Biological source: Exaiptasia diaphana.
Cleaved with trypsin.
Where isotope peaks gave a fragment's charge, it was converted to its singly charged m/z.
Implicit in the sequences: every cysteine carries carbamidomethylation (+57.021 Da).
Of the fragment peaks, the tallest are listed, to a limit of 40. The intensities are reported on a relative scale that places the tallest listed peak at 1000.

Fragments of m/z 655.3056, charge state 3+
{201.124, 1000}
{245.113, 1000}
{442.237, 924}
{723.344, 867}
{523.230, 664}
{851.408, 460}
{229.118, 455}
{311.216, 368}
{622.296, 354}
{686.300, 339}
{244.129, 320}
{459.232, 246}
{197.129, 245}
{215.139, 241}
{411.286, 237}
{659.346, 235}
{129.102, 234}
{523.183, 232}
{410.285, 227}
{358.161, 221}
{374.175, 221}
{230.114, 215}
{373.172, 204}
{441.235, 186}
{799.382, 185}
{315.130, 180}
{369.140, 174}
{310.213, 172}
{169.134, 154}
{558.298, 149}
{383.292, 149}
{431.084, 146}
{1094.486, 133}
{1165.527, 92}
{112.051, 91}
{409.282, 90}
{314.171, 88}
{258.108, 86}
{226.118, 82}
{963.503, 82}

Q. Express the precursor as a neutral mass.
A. The value is 1962.895 Da, the product of (m/z − 1.00728) and 3.

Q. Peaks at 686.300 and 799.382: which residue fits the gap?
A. The distance between the peaks is 113.082, which fits the residue mass of leucine or isoleucine (L/I), 113.084.

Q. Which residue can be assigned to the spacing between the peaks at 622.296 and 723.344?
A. The observed gap, 101.048, agrees with the residue mass of threonine (T), 101.048.

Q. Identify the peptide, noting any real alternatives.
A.
1) DLEEQALANEQTVNSM[Oxidation]R - 99%

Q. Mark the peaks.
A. 523.230 [y4+] | 622.296 [y5+] | 723.344 [y6+] | 851.408 [y7+] | 1094.486 [y9+] | 1165.527 [y10+] | 229.118 [b2+] | 358.161 [b3+] | 686.300 [b6+] | 799.382 [b7+] | 459.232 [y4-CH4SO+] | 558.298 [y5-CH4SO+] | 659.346 [y6-CH4SO+] | 201.124 [a2+] | 230.114 [internal-QT] | 258.108 [internal-EQ] | 315.130 [internal-ANE] | 442.237 [internal-EQAL]

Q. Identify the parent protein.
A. Myosin heavy chain (A0A913XA98), residues 1163 to 1179 (shared; other genes: 1).

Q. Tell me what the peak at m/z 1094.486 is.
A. m/z: 1094.486 | Ion: y9+ | Description: the last 9 residues (NEQTVNSMR), charge 1+